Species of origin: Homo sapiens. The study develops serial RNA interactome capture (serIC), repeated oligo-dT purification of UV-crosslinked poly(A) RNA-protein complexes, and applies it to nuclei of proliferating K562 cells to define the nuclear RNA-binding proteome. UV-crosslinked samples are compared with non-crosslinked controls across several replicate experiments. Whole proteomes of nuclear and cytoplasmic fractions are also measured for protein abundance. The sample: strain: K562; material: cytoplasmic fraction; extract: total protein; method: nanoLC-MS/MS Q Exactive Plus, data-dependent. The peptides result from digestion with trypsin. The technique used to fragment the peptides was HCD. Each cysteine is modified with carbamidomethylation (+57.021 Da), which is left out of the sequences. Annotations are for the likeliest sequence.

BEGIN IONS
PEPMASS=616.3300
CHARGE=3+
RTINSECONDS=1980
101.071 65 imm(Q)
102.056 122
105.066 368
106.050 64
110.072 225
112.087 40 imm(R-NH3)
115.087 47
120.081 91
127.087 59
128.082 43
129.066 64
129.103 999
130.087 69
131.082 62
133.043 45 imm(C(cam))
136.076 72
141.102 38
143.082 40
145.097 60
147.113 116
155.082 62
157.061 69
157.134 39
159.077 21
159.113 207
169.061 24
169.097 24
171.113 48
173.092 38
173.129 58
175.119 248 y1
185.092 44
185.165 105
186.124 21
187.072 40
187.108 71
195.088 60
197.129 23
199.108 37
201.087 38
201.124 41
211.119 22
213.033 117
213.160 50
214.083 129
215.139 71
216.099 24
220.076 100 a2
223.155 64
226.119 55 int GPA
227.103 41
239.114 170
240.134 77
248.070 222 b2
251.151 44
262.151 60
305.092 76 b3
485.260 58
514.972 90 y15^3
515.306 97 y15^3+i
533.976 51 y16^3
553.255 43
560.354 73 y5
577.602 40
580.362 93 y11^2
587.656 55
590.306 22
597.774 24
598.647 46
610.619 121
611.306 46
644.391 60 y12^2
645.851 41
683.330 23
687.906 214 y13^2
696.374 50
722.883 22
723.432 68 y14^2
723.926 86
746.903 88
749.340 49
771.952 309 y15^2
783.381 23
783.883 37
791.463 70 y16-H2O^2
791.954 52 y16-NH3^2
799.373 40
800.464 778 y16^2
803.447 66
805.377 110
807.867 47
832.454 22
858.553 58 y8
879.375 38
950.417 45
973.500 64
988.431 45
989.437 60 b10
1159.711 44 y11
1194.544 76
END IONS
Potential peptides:
1. SCGPASQSTLGLKGSLKR	99%
Mods: only the fixed ones | Monoisotopic mass: 1845.9731 Da | Bonds covered: 9 of 17 | Observed mass: 1845.968 Da | Residues the ladder does not order: S1-C2, S8-L10, G11-K13, G14-K17